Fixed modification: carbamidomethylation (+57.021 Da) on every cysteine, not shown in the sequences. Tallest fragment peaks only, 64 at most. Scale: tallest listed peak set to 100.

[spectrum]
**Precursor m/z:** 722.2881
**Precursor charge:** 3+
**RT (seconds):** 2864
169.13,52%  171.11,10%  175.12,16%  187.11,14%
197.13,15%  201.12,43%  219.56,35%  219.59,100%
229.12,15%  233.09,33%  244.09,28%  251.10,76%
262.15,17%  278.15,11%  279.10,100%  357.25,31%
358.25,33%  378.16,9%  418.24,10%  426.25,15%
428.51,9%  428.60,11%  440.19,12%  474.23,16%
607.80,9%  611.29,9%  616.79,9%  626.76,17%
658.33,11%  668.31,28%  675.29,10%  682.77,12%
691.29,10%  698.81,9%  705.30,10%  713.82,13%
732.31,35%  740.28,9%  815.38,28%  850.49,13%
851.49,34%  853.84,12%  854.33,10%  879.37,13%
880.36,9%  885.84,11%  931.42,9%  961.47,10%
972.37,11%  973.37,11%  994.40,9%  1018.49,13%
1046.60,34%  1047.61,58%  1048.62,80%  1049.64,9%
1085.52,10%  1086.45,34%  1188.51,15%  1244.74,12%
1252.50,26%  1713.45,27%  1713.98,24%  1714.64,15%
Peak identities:
- 175.12: y1
- 262.15: y2
- 675.29: y5
- 732.31: y6
- 879.37: y7
- 440.19: y7^2
- 994.40: y8
- 1252.50: y11
- 626.76: y11^2
- 279.10: b2
- 378.16: b3
- 611.29: y5-64
- 668.31: y6-64
- 815.38: y7-64
- 1188.51: y11-64
- 682.77: y12-17^2
- 885.84: y15-17^2
- 251.10: a2
What it could be: {"YDVQDYESGNDFGHM(+15.99)ESR": "almost certain, 99%"}
Modifications: oxidation on M15 | Mass error: -0.7 ppm | Matched intensity: 31% | Cleavages seen: 9 of 17 | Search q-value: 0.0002 | Source protein: Cuticular protein 56F (Cpr56F, Q7JZJ3) | Species: Drosophila melanogaster | Stretches of unproven order: Y1-D2, Q4-E7, S8-N10, H14-E16

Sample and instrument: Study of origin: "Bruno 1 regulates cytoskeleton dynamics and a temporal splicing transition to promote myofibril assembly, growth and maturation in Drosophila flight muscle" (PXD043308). This sample is of Drosophila melanogaster origin. Proteins were cut into peptides with trypsin. Acquisition: HCD on Q Exactive HF.